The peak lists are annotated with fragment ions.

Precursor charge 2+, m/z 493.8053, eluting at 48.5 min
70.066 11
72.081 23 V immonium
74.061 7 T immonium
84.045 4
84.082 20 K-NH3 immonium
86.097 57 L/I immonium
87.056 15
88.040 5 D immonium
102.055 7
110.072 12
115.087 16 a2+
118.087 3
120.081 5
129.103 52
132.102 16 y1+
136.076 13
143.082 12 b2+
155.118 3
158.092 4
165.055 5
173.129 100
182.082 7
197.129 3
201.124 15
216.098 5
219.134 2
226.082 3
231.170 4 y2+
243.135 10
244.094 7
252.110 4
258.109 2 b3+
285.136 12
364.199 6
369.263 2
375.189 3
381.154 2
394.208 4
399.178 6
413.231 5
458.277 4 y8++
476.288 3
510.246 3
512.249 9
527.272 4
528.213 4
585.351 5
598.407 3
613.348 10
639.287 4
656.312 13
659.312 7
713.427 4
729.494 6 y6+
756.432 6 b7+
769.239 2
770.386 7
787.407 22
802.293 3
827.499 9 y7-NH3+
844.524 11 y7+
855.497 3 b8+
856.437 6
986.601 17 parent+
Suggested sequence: AADKRLTVL
Confidence: 0.99
Lower-ranked matches: n/a
Modified residues: none; Chemical formula: C43H79N13O13; Precursor error: +4.1 ppm; Matched intensity: 33%; Bond coverage: 5 of 8; Order not shown by the fragments: K4-T7
Apparently also in the isolation window: SLKFHNEL (2+), giving b2+ 201.124; y3+ 375.189; b4+ 476.288; y4+ 512.249; b5+ 613.348; y5+ 659.312; y6+ 787.407

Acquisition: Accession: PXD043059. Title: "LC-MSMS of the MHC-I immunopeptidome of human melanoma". The specimen is from Homo sapiens. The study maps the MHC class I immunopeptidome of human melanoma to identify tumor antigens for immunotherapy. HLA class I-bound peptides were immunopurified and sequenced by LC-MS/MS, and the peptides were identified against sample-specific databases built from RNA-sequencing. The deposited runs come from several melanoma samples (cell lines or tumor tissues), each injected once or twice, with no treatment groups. Sample details: extract: MHC class I immunoprecipitated peptides. Sample preparation did not include digestion with a protease. Note that the instrument was orbitrap.